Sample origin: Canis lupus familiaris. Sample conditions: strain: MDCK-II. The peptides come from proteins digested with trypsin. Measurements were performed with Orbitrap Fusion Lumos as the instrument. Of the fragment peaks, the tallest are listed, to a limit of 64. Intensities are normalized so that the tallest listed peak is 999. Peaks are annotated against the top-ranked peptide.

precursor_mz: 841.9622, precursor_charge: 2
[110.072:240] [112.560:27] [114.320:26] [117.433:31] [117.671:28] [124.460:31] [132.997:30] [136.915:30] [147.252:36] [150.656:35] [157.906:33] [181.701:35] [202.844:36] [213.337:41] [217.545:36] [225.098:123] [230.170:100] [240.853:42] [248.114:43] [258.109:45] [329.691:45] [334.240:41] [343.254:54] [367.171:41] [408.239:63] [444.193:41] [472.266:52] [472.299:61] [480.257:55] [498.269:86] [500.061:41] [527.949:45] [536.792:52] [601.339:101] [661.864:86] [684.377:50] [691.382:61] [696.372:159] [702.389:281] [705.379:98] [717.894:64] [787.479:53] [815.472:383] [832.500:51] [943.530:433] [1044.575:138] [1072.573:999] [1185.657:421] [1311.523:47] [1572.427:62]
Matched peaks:
y5: 498.27
b1: 343.25
b2: 472.30
b3: 601.34
b4: 702.39
b5: 815.47
b6: 943.53
b7: 1072.57
b8: 1185.66
b9(2+): 661.86
b10(2+): 705.38
y5-18: 480.26
b4-18: 684.38
b10-18(2+): 696.37
a5: 787.48
a7: 1044.58
int. HS: 225.10
int. QE: 258.11
int. HSAA: 367.17
imm H: 110.07
tag ion: 230.17
Best candidate: (+229.16)-LEETLQEIHSAAL (secure, 99%)
Chemical formula: C71[13C]4H124N17[15N]O25
Calculated mass: 1681.9090 Da
Error: +0.5 ppm
Bonds covered: 10 of 12
Precursor neutral mass: 1681.910 Da
Order taken from the database: A11-L13